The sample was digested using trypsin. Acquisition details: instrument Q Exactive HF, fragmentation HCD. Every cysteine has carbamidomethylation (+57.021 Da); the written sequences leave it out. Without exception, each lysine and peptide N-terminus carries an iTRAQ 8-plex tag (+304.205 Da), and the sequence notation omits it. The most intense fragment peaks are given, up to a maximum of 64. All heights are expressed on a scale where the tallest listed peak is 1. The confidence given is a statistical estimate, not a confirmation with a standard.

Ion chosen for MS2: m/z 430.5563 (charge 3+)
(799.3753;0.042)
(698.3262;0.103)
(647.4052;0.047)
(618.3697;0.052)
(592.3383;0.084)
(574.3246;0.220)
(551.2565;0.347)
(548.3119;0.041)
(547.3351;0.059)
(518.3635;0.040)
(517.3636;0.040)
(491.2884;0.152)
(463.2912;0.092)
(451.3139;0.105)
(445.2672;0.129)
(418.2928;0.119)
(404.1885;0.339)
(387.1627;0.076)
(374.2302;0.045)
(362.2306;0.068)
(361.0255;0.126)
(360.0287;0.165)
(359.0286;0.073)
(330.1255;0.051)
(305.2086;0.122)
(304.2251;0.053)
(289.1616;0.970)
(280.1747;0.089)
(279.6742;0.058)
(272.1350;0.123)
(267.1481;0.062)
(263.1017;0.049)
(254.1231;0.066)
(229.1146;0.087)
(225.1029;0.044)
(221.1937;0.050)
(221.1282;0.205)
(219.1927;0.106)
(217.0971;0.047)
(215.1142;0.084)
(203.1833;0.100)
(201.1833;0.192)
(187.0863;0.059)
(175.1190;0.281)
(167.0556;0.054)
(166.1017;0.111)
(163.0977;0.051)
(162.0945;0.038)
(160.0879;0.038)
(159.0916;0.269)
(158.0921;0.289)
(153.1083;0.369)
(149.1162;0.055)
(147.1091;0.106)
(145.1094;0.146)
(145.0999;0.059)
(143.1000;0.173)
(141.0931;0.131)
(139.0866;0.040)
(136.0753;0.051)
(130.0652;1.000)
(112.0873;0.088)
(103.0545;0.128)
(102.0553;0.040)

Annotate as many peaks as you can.
imm. R-NH3: 112.0873
y1-NH3+: 158.0921
imm. W: 159.0916
y1+: 175.1190
y2-NH3+: 215.1142
y3-NH3+: 272.1350
y3+: 289.1616
y4-NH3+: 387.1627
y4+: 404.1885
b1+: 491.2884
y5+: 551.2565
b2-H2O+: 574.3246
b2+: 592.3383
y6+: 698.3262
y7+: 799.3753

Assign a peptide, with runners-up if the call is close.
  WTFFDGGR | 99%

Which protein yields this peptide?
Outer membrane efflux protein (MAE_14730, B0JUA7), residues 385 to 392.

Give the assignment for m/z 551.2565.
m/z 551.2565, ion y5+, the last 5 residues (FDGGR), charge 1+.

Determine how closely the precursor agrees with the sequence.
Calculated m/z: 430.5575; error: -2.8 ppm.

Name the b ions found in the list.
b1 and b2.